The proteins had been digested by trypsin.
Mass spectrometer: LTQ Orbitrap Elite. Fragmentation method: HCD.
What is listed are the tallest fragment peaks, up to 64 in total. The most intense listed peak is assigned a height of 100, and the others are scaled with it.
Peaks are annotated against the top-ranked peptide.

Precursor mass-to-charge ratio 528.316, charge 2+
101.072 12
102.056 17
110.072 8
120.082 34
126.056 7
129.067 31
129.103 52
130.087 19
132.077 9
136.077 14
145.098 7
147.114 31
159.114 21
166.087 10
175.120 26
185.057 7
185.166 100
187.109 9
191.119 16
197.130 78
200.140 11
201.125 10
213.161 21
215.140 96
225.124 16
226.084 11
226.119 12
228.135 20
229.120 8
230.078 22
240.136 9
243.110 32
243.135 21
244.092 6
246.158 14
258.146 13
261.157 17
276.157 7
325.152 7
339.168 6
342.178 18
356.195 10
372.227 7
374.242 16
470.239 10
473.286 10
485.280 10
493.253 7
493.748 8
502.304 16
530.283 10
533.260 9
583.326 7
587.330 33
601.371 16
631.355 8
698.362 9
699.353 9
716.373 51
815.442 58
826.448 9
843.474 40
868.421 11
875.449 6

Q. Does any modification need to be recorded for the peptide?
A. None to report.

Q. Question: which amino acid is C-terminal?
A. That is lysine (K).

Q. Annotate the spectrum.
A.
147.114: y1
261.157: y2
374.242: y3
502.304: y4
601.371: y5
843.474: y7
213.161: b2
129.103: y1-H2O
130.087: y1-NH3
826.448: y7-NH3
185.166: a2
342.178: internal NQV
356.195: internal INQ
470.239: internal NQVQ
101.072: immonium Q

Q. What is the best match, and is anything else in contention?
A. VINQVQLNK [firm]

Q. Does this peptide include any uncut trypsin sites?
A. Zero missed sites.

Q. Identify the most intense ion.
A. What appears at m/z 185.166 is a2, namely the first 2 residues (VI), charge 1+, minus CO.